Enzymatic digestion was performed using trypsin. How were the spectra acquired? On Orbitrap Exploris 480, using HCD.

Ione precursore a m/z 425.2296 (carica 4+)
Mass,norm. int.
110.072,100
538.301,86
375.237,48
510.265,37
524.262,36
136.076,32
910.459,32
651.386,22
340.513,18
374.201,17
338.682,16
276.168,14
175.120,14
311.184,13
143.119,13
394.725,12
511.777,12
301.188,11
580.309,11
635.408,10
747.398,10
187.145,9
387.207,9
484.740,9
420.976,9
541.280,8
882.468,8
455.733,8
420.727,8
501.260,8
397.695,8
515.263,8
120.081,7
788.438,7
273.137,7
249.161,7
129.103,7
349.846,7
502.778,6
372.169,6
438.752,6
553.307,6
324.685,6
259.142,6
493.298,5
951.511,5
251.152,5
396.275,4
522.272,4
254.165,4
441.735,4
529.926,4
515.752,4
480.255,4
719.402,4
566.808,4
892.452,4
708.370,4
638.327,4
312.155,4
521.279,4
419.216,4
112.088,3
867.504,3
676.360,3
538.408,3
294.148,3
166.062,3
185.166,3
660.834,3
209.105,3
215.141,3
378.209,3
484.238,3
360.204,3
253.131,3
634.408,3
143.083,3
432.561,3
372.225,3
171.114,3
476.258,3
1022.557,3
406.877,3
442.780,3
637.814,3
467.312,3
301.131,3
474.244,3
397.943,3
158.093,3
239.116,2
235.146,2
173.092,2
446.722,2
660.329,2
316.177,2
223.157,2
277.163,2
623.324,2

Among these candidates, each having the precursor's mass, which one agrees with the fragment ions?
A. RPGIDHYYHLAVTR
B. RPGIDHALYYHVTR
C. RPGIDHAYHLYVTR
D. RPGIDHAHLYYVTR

C fits best. How many b and y ions does each candidate match? 12 for A, 16 for B, 24 for C and 17 for D.

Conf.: 99%
Labelled peaks: H immonium = 110.072; R-NH3 immonium = 112.088; Y immonium = 136.076; internal GI-CO = 143.119; y1-NH3 = 158.093; internal GI = 171.114; y1 = 175.120; internal HA = 209.105; internal HL-CO = 223.157; internal HL = 251.152; b2 = 254.165; y2-NH3 = 259.142; internal YH-CO = 273.137; y2 = 276.168; internal YH = 301.131; b3 = 311.184; b6^2 = 338.682; b9^3 = 349.846; internal HAY = 372.169; b7^2 = 374.201; y3 = 375.237; y9^3 = 387.207; y6^2 = 394.725; precursor-H2O^4 = 420.727; precursor-NH3^4 = 420.976; b8^2 = 455.733; y7^2 = 476.258; y8^2 = 511.777; b9-H2O^2 = 515.263; b9-NH3^2 = 515.752; b5-NH3 = 522.272; b9^2 = 524.262; y4 = 538.301; y9^2 = 580.309; y10^2 = 637.814; y5 = 651.386; b6 = 676.360; a7 = 719.402; b7 = 747.398; y6 = 788.438; a8 = 882.468; b8-H2O = 892.452; b8 = 910.459; y7 = 951.511; y8 = 1022.557